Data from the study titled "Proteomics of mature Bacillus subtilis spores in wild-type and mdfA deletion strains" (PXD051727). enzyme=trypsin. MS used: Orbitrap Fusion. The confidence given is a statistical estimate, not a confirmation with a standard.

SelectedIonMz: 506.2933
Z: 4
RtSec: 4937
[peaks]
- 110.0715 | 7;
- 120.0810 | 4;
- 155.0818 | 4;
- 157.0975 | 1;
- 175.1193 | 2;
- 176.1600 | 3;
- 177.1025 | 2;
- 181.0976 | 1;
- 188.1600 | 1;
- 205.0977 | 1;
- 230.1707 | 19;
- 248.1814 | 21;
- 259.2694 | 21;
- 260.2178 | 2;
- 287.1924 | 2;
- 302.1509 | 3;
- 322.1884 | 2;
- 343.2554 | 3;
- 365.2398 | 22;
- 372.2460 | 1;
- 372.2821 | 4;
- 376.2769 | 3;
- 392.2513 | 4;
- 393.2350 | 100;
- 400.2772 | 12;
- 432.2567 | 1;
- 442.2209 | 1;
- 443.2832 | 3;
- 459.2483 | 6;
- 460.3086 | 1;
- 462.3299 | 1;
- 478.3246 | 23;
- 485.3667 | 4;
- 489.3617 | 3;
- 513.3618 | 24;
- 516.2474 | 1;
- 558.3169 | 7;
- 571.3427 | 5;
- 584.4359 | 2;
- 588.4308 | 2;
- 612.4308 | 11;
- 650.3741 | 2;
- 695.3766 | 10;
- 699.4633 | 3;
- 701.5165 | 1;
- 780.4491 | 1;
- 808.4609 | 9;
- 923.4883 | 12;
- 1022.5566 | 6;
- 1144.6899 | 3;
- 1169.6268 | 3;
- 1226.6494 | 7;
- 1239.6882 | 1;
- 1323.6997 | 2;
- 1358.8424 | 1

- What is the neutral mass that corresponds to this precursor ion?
  2021.144 Da, where the mass equals 4 times (m/z − 1.00728).

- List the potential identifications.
  (+229.16)-GLLVSPGFVDLHVHFR
How sure: 99%

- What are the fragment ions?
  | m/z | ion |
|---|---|
| 513.3618 | b3+ |
| 230.1707 | intact tag |
| 400.2772 | b2+ |
| 923.4883 | y7+ |
| 612.4308 | b4+ |
| 695.3766 | y5+ |
| 808.4609 | y6+ |
| 1226.6494 | y10+ |
| 110.0715 | imm(H) |
| 558.3169 | y4+ |
| 459.2483 | y3+ |
| 1022.5566 | y8+ |
| 485.3667 | a3+ |
| 120.0810 | imm(F) |
| 372.2821 | a2+ |
| 699.4633 | b5+ |
| 1169.6268 | y9+ |
| 302.1509 | int(PGF) |
| 175.1193 | y1+ |
| 1323.6997 | y11+ |
| 287.1924 | b1+ |
| 322.1884 | y2+ |
| 584.4359 | a4+ |
| 516.2474 | int(PGFVD) |
| 442.2209 | y3-NH3+ |

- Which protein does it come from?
  Dihydroorotase (pyrC, P25995), residues 48 to 63.

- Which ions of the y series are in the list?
  y1, y2, y3, y4, y5, y6, y7, y8, y9, y10 and y11.

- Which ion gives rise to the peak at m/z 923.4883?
  mz=923.4883; ion=y7+; description=the last 7 residues (DLHVHFR), charge 1+